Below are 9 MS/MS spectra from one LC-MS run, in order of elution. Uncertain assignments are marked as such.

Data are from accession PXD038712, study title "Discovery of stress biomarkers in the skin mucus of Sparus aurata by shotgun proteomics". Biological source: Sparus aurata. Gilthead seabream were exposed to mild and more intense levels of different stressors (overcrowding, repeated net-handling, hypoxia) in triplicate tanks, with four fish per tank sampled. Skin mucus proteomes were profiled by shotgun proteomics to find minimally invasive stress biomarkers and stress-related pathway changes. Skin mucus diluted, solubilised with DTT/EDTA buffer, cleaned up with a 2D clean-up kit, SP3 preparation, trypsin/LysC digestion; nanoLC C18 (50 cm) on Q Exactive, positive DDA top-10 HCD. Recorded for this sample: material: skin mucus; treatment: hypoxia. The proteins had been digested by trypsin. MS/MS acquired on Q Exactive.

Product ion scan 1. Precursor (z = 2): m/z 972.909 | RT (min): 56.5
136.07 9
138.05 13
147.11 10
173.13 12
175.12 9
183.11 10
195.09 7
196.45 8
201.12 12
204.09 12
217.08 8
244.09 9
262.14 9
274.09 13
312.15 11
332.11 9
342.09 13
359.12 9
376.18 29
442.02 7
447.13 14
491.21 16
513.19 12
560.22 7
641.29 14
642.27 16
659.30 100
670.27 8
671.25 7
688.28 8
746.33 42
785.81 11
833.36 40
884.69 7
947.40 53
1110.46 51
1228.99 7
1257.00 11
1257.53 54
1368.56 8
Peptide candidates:
1) MSEKDPFYNSSPADNDK (confidence 90%)
Chemical formula: C82H121N21O32S; Intensity explained: 65%; Bonds covered: 10 of 16; Protein: Interferon-induced protein 44-like (LOC115574114, A0A671TXC7); Residues: 128-144; Residues whose order the peaks leave open: M1-P6, P12-A13
What each peak is:
| m/z | ion |
|---|---|
| 659.30 | y6 |
| 1257.53 | y11 |
| 947.40 | y9 |
| 1110.46 | y10 |
| 746.33 | y7 |
| 833.36 | y8 |
| 376.18 | y3 |
| 491.21 | y4 |
| 642.27 | y6-NH3 |
| 641.29 | y6-H2O |
| 513.19 | int. PADND |
| 147.11 | y1 |
| 262.14 | y2 |
| 136.07 | Imm-Y |
| 217.08 | int. SE |

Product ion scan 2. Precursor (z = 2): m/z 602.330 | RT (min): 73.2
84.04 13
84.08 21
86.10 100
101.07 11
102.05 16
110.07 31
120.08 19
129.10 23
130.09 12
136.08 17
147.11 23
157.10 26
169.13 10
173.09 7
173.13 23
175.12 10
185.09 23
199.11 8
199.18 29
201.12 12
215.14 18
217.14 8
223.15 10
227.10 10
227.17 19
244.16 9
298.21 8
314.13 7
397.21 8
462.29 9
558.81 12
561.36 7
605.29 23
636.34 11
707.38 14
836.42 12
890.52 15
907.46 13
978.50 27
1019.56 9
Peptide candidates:
1) SPETDIVTTLK (confidence 99%)
Chemical formula: C52H90N12O20; Intensity explained: 46%; Bonds covered: 6 of 10; Protein: Eukaryotic translation initiation factor 5B (eif5b, A0A671U8Y3); Residues: 626-636; Residues whose order the peaks leave open: T4-I6, T8-L10
What each peak is:
| m/z | ion |
|---|---|
| 86.10 | Imm-L/I |
| 157.10 | a2 |
| 185.09 | b2 |
| 147.11 | y1 |
| 129.10 | y1-H2O |
| 84.08 | Imm-K-NH3 |
| 102.05 | Imm-E |
| 890.52 | y8 |
| 84.04 | Imm-E-H2O |
| 130.09 | y1-NH3 |
| 558.81 | y10++ |
| 1019.56 | y9 |
| 462.29 | y4 |
| 314.13 | b3 |
| 561.36 | y5 |

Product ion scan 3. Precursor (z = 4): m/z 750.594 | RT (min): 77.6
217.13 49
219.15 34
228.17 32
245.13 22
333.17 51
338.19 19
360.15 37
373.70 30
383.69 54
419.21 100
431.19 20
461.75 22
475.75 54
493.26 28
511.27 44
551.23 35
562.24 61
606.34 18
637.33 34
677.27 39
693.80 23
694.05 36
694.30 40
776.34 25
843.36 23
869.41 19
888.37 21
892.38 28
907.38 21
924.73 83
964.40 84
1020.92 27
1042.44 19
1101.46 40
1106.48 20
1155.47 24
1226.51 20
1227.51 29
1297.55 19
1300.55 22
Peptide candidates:
1) KVPFDASTLHQSDAMAAQHGMVDGGDGEK (confidence 90%)
Chemical formula: C125H195N37O45S2; Intensity explained: 58%; Bonds covered: 13 of 28; Protein: Gelsolin (GSN, A0A671U3D8); Residues: 424-452; Residues whose order the peaks leave open: K1-V2, D5-L9, H10-Q11, S12-A16, A17-Q18, G24-D26, G27-K29
What each peak is:
| m/z | ion |
|---|---|
| 964.40 | y10 |
| 924.73 | y27+++ |
| 562.24 | y6 |
| 333.17 | y3 |
| 217.13 | int. PF-CO |
| 1101.46 | y11 |
| 694.30 | y27++++ M+2 |
| 677.27 | y7 |
| 360.15 | int. PFD |
| 694.05 | y27++++ M+1 |
| 551.23 | y11++ |
| 228.17 | b2 |
| 892.38 | y26+++ |
| 1020.92 | y20++ |
| 776.34 | y8 |
| 843.36 | y25+++ |
| 693.80 | y27++++ |
| 1300.55 | y13 |
| 245.13 | int. PF |
| 907.38 | y9 |
| 888.37 | y18++ |
| 431.19 | int. PFDA |
Probable second peptide in the scan: RQAHLC[Carbamidomethyl]ALAANC[Carbamidomethyl]DEPMYVK, 3+, precursor 749.69. Ions: b4 493.26, b5 606.34, y5 637.33, y9 1155.47, y10 1226.51, y11 1297.55

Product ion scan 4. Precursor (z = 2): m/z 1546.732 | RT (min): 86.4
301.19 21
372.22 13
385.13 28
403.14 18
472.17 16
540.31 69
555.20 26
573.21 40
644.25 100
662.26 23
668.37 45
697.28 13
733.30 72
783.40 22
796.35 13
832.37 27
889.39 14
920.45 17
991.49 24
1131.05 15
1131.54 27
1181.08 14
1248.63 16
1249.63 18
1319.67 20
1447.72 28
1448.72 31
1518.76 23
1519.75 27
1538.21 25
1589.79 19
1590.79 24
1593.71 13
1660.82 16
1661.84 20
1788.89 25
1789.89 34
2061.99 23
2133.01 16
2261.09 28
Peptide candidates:
1) [Acetyl]-ADSSSTAAVGAAGTDGAAAAGAAGTVAHDGAPAAGPK (confidence 99%)
Chemical formula: C126H202N40O51; Intensity explained: 93%; Bonds covered: 21 of 36; Protein: Mitogen-activated protein kinase (MAPK3, A0A671UCI2); Residues: 2-38; Residues whose order the peaks leave open: A1-S4, S5-A7, G13-D15, G16-A17, G21-A22, G24-V26, G30-A31, P32-A33, G35-K37
What each peak is:
| m/z | ion |
|---|---|
| 644.25 | b7-H2O |
| 733.30 | b8 |
| 540.31 | y6 |
| 668.37 | y8 |
| 573.21 | b6-H2O |
| 1789.89 | y22 M+1 |
| 1448.72 | y17 M+1 |
| 2261.09 | y28 |
| 385.13 | b4-H2O |
| 1447.72 | y17 |
| 1131.54 | y28++ M+1 |
| 1519.75 | y18 M+1 |
| 832.37 | b9 |
| 1788.89 | y22 |
| 1538.21 | parent-NH3++ |
| 1590.79 | y19 M+1 |
| 991.49 | y11 |
| 662.26 | b7 |
| 2061.99 | y25 |
| 1518.76 | y18 |
| 783.40 | y9 |
| 301.19 | y3 |
| 1661.84 | y20 M+1 |
| 1319.67 | y15 |
| 1589.79 | y19 |
| 403.14 | b4 |
| 1249.63 | y14 M+1 |
| 920.45 | y10 |
| 1248.63 | y14 |
| 2133.01 | y26 |
| 472.17 | b5-H2O |
| 1660.82 | y20 |
| 1131.05 | y28++ |
| 889.39 | b10 |
| 372.22 | y4 |

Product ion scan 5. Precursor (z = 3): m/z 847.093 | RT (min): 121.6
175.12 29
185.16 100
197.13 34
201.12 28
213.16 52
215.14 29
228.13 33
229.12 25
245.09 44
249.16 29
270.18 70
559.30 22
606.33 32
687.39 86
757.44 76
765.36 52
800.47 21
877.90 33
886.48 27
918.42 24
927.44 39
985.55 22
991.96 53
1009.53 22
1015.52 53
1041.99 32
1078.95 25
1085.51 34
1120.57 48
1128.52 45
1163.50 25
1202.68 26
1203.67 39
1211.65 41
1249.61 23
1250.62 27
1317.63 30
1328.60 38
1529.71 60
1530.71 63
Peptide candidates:
1) ELGADHVVDYTAGPVEEPLSALEK (confidence 60%)
2) LGISSVEVEAMGSTSSGDSLFPGRR (confidence 5%)
What each peak is under the best match:
| m/z | ion |
|---|---|
| 757.44 | y7 |
| 1015.52 | y9 |
| 1211.65 | y11 |
| 1328.60 | b13 |
| 606.33 | y11++ |
| 215.14 | a2 |
| 886.48 | y8 |

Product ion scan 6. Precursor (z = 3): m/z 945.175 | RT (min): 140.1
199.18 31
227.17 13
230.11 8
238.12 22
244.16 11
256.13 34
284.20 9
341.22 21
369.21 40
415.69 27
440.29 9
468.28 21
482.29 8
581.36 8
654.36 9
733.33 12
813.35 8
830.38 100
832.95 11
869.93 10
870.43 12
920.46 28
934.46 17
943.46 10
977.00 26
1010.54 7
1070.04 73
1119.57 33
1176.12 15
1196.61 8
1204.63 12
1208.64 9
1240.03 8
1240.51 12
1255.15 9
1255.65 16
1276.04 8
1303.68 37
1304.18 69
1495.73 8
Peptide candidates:
1) LLPSALVWITSRPAAANQIPPSC[Carbamidomethyl]VDR picked at isotope +1 (confidence 90%)
Chemical formula: C126H206N36O36S; Intensity explained: 82%; Bonds covered: 12 of 25; Residues whose order the peaks leave open: S4-A5, S11-R12, P13-Q18, P21-R26
What each peak is:
| m/z | ion |
|---|---|
| 830.38 | y7 |
| 1070.04 | y19++ |
| 1304.18 | y24++ M+1 |
| 369.21 | int. LPSA |
| 1303.68 | y24++ |
| 256.13 | int. PSA |
| 1119.57 | y20++ |
| 199.18 | a2 |
| 920.46 | y17++ |
| 415.69 | y7++ |
| 977.00 | y18++ |
| 238.12 | int. PSA-H2O |
| 468.28 | int. PSALV |
| 1255.65 | y23++ M+1 |
| 1176.12 | y21++ |
| 227.17 | b2 |
| 733.33 | y6 |
| 870.43 | y16++ M+1 |
| 869.93 | y16++ |
| 943.46 | y8 |
| 654.36 | int. PSALVW |
| 284.20 | int. ALV |
| 1255.15 | y23++ |
| 1495.73 | y14 |
| 482.29 | b5 |
| 813.35 | y7-NH3 |

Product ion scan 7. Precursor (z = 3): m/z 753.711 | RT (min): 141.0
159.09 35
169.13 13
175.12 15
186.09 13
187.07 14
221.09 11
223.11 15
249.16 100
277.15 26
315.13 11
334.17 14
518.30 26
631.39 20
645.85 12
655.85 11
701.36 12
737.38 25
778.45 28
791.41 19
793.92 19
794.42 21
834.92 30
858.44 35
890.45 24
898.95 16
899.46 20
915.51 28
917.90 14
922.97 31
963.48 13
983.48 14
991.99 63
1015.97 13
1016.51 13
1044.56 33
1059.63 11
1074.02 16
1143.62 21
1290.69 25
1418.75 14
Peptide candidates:
1) LYGEQSYQFVEHFLGGTRK (confidence 99%)
Chemical formula: C104H151N27O30; Intensity explained: 66%; Bonds covered: 13 of 18; Protein: Serpin B6 (LOC115569725, A0A671Z396); Residues: 137-155; Residues whose order the peaks leave open: L1-Y2, G15-K19
What each peak is:
| m/z | ion |
|---|---|
| 249.16 | a2 |
| 991.99 | y17++ |
| 1044.56 | y9 |
| 834.92 | y14++ |
| 915.51 | y8 |
| 778.45 | y7 |
| 518.30 | y5 |
| 277.15 | b2 |
| 1290.69 | y11 |
| 890.45 | y15-NH3++ |
| 1143.62 | y10 |
| 631.39 | y6 |
| 899.46 | y15++ M+1 |
| 791.41 | y13++ |
| 898.95 | y15++ |
| 334.17 | b3 |
| 983.48 | y17-NH3++ |
| 1418.75 | y12 |
| 187.07 | int. GE |
| 963.48 | y16++ |
| 645.85 | y11++ |
| 701.36 | y12-NH3++ |
| 221.09 | int. YG |
| 315.13 | int. GEQ |

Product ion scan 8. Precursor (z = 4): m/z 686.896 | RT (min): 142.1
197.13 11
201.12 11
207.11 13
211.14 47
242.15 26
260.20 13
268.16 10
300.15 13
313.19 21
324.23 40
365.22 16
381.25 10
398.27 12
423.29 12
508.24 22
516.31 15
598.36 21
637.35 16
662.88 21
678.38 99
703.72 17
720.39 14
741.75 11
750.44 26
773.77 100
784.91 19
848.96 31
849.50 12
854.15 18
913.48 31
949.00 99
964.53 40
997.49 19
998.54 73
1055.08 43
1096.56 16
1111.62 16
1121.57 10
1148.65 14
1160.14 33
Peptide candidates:
1) ALAGLPLLVAEKEDEVPVLRDELVR (confidence 99%)
Chemical formula: C123H210N32O38; Intensity explained: 68%; Bonds covered: 14 of 24; Protein: Eukaryotic translation initiation factor 5B (eif5b, A0A671U8Y3); Residues: 800-824; Residues whose order the peaks leave open: A1-L2, A3-G4, V16-D21, E22-R25
What each peak is:
| m/z | ion |
|---|---|
| 773.77 | y20+++ |
| 949.00 | y16++ |
| 998.54 | y17++ |
| 211.14 | int. LP |
| 1055.08 | y18++ |
| 324.23 | int. LPL |
| 1160.14 | y20++ |
| 848.96 | y14++ |
| 913.48 | y15++ |
| 242.15 | int. LAG |
| 662.88 | y11++ |
| 598.36 | y10++ |
| 313.19 | b4 |
| 784.91 | y13++ |
| 854.15 | y23+++ |
| 703.72 | y18+++ |
| 1111.62 | y19++ |
| 516.31 | y4 |
| 720.39 | y12++ |
| 300.15 | int. VAE |
| 423.29 | int. PLLV |
| 197.13 | int. VP |
| 268.16 | int. GLP |
| 381.25 | int. GLPL |

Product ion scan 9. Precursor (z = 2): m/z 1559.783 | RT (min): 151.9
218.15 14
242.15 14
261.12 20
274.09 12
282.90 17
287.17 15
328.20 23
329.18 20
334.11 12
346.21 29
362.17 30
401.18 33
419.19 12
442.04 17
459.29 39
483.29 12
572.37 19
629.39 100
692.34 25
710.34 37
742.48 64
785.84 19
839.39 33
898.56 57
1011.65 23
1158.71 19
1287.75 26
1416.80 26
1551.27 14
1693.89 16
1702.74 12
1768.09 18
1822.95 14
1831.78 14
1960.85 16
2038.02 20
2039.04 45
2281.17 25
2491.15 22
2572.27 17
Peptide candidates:
1) [Acetyl]-AFTGKYELESQENYEEFLGVIGLLQAK (confidence 99%)
Chemical formula: C143H216N32O46; Intensity explained: 85%; Bonds covered: 20 of 26; Protein: Fatty acid binding protein 6 (FABP6, A0A671UIH7); Residues: 2-28; Residues whose order the peaks leave open: A1-F2, L8-E9, S10-Q11, N13-Y14, G19-V20, A26-K27
What each peak is:
| m/z | ion |
|---|---|
| 629.39 | y6 |
| 742.48 | y7 |
| 898.56 | y9 |
| 2039.04 | y18 M+1 |
| 459.29 | y4 |
| 710.34 | b6 |
| 401.18 | b4-H2O |
| 839.39 | b7 |
| 362.17 | b3 |
| 346.21 | y3 |
| 1416.80 | y13 |
| 1287.75 | y12 |
| 692.34 | b6-H2O |
| 1011.65 | y10 |
| 328.20 | y3-H2O |
| 261.12 | b2 |
| 2038.02 | y18 |
| 329.18 | y3-NH3 |
| 572.37 | y5 |
| 1158.71 | y11 |
| 2572.27 | y22 |
| 1693.89 | y15 |
| 1960.85 | b16 |
| 287.17 | int. TGK |
| 242.15 | int. LQ |
| 1831.78 | b15 |
| 1822.95 | y16 |
| 1551.27 | parent-NH3++ |
| 218.15 | y2 |
| 1702.74 | b14 |
| 419.19 | b4 |